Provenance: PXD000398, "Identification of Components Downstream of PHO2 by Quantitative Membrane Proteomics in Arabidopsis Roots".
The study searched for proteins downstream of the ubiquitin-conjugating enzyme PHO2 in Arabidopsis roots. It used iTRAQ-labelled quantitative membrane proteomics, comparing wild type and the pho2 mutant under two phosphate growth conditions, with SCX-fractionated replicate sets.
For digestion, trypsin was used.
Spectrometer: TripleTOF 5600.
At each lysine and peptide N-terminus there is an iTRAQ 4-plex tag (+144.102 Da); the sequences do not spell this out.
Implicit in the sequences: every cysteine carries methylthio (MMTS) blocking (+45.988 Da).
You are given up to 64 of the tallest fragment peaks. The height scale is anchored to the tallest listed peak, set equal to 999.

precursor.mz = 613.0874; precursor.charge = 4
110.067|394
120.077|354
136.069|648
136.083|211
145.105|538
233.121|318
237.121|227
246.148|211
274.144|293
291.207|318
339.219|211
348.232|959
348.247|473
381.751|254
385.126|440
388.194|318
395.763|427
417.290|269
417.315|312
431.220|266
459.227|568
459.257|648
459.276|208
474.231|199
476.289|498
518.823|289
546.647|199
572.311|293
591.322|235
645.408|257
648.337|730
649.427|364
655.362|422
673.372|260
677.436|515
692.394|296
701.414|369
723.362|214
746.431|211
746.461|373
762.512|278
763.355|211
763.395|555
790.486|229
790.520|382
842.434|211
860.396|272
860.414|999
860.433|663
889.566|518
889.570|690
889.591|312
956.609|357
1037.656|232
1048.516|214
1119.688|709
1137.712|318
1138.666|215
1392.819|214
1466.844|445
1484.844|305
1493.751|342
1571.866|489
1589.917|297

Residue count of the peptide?
Peptide length = 18 residues.

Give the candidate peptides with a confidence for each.
KPYIVFTYTTSPDGDQGK (prob. 0.90)

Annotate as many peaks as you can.
339.219 = b3++ | 348.232 = y2+ | 395.763 = b4++ | 459.276 = y3-NH3+ | 474.231 = y8++ | 476.289 = y3+ | 518.823 = b6++ | 591.322 = y4+ | 648.337 = y5+ | 649.427 = a3+ | 692.394 = b9-H2O++ | 701.414 = b9++ | 762.512 = a4+ | 790.520 = b4+ | 860.414 = y7+ | 889.570 = b5+ | 1048.516 = y9+ | 1119.688 = b7-H2O+ | 1137.712 = b7+ | 1484.844 = b10-H2O+ | 1571.866 = b11-H2O+

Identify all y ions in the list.
y2, y3, y4, y5, y7, y8 and y9.

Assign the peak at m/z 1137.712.
The ion b7+ gives the peak at m/z 1137.712; it corresponds to the first 7 residues (KPYIVFT), charge 1+.